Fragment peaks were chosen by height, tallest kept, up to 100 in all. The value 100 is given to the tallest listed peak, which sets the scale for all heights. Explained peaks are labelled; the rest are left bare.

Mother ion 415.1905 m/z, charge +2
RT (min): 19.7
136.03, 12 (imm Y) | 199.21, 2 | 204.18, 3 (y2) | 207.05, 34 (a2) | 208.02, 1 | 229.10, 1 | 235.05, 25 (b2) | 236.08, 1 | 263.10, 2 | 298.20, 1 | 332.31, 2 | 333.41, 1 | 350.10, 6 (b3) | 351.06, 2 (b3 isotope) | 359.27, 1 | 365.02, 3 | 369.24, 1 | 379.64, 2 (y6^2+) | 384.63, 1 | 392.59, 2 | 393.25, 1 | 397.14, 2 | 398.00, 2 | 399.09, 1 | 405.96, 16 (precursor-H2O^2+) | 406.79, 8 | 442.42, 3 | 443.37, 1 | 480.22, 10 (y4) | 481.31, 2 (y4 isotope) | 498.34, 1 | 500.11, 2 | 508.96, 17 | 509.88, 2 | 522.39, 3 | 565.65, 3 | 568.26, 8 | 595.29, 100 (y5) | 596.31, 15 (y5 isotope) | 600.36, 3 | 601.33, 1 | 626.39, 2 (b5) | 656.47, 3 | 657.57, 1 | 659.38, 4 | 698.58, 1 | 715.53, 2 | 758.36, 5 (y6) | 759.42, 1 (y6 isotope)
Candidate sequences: {"AYDFEGK": "98%"}
Modifications: none; Molecular formula: C38H52N8O13; Bonds covered: 4 of 6; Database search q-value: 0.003; Precursor neutral mass: 828.366 Da; Termini: one end was not made by the enzyme; Stretches of unproven order: F4-E5, G6-K7

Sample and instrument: This one is from Bacillus subtilis subsp. subtilis str. 168. Sample conditions: strain: 168 trp+; material: cells (intracellular proteins); extract: Lys-C digest; method: LTQ Orbitrap Elite, CID. The experiment used CID for fragmentation. MS2 resolution: low (0.5 m/z tolerance).